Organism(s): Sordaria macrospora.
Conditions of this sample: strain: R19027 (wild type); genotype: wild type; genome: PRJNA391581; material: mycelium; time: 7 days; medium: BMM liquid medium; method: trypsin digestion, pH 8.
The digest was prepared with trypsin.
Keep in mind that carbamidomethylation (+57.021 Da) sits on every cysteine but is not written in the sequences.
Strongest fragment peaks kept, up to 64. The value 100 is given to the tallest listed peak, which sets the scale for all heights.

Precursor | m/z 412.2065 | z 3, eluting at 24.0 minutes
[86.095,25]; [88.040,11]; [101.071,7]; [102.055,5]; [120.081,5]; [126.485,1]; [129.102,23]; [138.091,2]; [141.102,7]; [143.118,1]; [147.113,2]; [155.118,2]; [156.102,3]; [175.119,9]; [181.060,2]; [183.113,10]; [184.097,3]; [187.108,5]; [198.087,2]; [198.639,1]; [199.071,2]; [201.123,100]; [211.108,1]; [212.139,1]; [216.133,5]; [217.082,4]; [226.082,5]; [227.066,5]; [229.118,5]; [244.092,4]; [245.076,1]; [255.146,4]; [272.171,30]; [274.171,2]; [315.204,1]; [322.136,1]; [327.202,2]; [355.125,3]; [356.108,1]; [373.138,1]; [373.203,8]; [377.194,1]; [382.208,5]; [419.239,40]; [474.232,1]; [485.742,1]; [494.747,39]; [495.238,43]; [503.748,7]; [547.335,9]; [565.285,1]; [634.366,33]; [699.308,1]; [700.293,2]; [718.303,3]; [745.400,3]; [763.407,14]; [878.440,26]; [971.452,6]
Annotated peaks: y1 (175.119), y2 (272.171), y3 (419.239), y4 (547.335), y4^2 (274.171), y5 (634.366), y6 (763.407), y6^2 (382.208), y7 (878.440), y8^2 (503.748), b2 (229.118), y2-17 (255.146), y6-18 (745.400), y6-18^2 (373.203), y8-18^2 (494.747), y8-17^2 (495.238), b2-18 (211.108), a1 (88.040), a2 (201.123), int. ES-18 (199.071), int. SK (216.133), int. ES (217.082), int. DE-18 (227.066), int. QD (244.092), int. DE (245.076), int. QDE-18 (355.125), int. QDE (373.138), L/I immonium (86.095), Q immonium (101.071), E immonium (102.055), F immonium (120.081)
Proposed peptides:
1. DLQDESKFPR, 0.99
Modified residues: none | Chemical formula: C53H83N15O19 | Monoisotopic mass: 1233.5990 Da | Precursor mass error: -1.0 ppm | Matched intensity: 83% | Bond coverage: 8 of 9 | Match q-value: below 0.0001 | Protein match: Sulfite oxidase (SMACR_01132, A0A8S8ZS52) | Location: 165-174 | Measured neutral mass: 1233.598 Da | Stretches of unproven order: D1-L2